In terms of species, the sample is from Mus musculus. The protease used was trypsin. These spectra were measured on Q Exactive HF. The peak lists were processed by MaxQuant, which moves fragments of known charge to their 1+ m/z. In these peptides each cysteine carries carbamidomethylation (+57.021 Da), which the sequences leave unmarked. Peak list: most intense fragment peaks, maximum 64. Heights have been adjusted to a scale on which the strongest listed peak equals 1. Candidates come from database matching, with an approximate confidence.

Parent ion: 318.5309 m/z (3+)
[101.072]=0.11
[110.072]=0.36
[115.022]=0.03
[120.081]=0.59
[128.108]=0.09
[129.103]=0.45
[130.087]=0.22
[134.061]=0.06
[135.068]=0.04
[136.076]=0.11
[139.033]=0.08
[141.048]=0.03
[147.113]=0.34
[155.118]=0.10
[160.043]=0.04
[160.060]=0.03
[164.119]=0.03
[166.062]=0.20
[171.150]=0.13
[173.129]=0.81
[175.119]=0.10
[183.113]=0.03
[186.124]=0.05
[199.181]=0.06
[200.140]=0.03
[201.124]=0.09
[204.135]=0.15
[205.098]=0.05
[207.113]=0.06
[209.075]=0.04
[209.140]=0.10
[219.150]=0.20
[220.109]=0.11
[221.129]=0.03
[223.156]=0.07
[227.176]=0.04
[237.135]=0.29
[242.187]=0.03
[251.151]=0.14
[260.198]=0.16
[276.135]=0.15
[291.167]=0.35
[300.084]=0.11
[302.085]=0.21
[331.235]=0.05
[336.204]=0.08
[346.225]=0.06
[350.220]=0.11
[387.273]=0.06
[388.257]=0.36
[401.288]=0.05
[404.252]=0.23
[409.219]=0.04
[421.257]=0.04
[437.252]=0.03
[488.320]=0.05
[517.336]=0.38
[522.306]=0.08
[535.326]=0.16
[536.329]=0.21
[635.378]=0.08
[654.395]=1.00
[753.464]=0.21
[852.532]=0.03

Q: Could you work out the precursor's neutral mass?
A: Computed: 952.571 Da. Method: (m/z − 1.00728) × 3.

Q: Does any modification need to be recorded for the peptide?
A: No modifications to list.

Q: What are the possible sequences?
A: TVVHLLSGK (prob. 0.99)

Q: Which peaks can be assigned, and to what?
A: 147.11 is y1 +K, 204.14 is y2 +G, 291.17 is y3 +S, 404.25 is y4 +L, 517.34 is y5 +L, 654.40 is y6 +H, 753.46 is y7 +V, 852.53 is y8 +V, 201.12 is b2 +TV, 437.25 is b4 +VH, 129.10 is y1-18, 130.09 is y1-17, 186.12 is y2-18, 183.11 is b2-18, 173.13 is a2, 199.18 is int(LL-28), 209.14 is int(VH-28), 223.16 is int(HL-28), 227.18 is int(LL), 237.14 is int(VH), 251.15 is int(HL), 336.20 is int(VVH), 350.22 is int(VHL), 110.07 is imm(H)

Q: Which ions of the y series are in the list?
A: y1, y2, y3, y4, y5, y6, y7 and y8.

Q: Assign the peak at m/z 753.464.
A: The identity of the m/z 753.464 peak is y7: the last 7 residues (VHLLSGK), charge 1+.

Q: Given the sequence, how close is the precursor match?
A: That is an error of +0.3 ppm, since the calculated m/z is 318.5308.

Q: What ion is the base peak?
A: Peak m/z 654.395 -> y6: the last 6 residues (HLLSGK), charge 1+.